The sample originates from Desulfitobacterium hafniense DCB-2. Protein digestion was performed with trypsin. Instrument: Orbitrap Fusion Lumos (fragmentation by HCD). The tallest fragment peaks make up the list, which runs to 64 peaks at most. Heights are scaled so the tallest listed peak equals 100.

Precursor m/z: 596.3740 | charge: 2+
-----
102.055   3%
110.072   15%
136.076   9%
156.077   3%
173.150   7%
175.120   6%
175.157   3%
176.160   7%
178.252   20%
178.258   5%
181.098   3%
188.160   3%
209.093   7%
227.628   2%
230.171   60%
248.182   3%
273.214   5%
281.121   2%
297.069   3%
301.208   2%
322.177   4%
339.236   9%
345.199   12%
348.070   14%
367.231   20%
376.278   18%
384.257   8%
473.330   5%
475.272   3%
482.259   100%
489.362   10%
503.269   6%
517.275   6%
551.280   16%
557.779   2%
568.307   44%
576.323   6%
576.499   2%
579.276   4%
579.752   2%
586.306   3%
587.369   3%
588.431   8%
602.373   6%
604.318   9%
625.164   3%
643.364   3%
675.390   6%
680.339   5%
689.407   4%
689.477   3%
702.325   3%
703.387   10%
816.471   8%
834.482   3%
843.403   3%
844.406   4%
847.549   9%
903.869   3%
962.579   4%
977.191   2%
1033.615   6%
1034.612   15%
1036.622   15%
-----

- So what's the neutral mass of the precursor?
  The neutral mass is 1190.733 Da, from (m/z − 1.00728) × 2.

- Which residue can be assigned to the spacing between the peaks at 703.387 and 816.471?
  A residue mass of 113.084, that of leucine or isoleucine (L/I), matches the observed gap of 113.084.

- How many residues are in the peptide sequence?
  7 residues.

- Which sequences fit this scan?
  * [+229.1629]-DGTTVIK[+229.1629], probability 0.95

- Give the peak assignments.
  whole tag 230.171, b1 345.199, y1 376.278, a3 475.272, y2 489.362, b3 503.269, a4 576.323, b4-18 586.306, p-18^2 587.369, y3 588.431, b4 604.318, a5 675.390, y4 689.477, b5 703.387, b6 816.471, y6 847.549

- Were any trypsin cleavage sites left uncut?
  Count: 0.